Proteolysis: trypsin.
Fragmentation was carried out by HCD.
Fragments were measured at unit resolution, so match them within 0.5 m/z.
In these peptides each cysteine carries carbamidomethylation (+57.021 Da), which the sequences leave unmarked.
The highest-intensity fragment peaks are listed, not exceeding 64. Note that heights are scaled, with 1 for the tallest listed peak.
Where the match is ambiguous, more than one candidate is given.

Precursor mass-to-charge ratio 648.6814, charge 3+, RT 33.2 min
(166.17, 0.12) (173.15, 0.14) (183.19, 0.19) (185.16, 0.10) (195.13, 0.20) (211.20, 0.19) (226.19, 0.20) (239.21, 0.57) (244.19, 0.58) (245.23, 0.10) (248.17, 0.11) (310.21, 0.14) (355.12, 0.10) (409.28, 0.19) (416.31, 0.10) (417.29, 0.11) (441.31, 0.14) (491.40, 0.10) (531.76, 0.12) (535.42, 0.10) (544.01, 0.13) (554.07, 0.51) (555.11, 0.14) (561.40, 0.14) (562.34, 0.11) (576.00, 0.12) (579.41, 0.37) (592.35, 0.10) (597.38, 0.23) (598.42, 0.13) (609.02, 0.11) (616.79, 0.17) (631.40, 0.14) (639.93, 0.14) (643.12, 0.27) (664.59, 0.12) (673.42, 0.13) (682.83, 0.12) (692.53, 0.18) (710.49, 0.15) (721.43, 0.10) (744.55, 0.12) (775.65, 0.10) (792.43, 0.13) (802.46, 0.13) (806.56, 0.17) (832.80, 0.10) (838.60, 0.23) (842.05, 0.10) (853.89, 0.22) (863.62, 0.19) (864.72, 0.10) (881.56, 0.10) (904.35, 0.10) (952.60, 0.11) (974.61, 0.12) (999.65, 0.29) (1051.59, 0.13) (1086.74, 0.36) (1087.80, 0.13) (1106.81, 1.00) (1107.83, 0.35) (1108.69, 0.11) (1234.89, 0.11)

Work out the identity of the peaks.
244.19 → y2+ +PK
416.31 → y4+ +TA
744.55 → y7+ +QTV
881.56 → y8+ +H
441.31 → y8++
952.60 → y9+ +A
1106.81 → y11+ +PG
554.07 → y11++
1234.89 → y12+ +Q
853.89 → y17++
904.35 → y18++ +T
239.21 → b2+ +HT
310.21 → b3+ +A
409.28 → b4+ +V
597.38 → b6+ +TS
710.49 → b7+ +I
838.60 → b8+ +Q
579.41 → b6-H2O+
692.53 → b7-H2O+
974.61 → b10-H2O+
806.56 → b16-H2O++
842.05 → b17-H2O++
211.20 → a2+
1107.83 → y11+ 13C

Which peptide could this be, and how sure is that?
HTAVTSIQPGAHQTVTAPK (confidence 99%)

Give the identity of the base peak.
m/z 1106.81 is due to y11+, that is, the last 11 residues (PGAHQTVTAPK), charge 1+.

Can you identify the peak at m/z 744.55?
The ion at m/z 744.55 is y7+, corresponding to the last 7 residues (QTVTAPK), charge 1+.

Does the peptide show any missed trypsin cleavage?
There are none.

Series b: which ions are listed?
b2, b3, b4, b6, b7 and b8.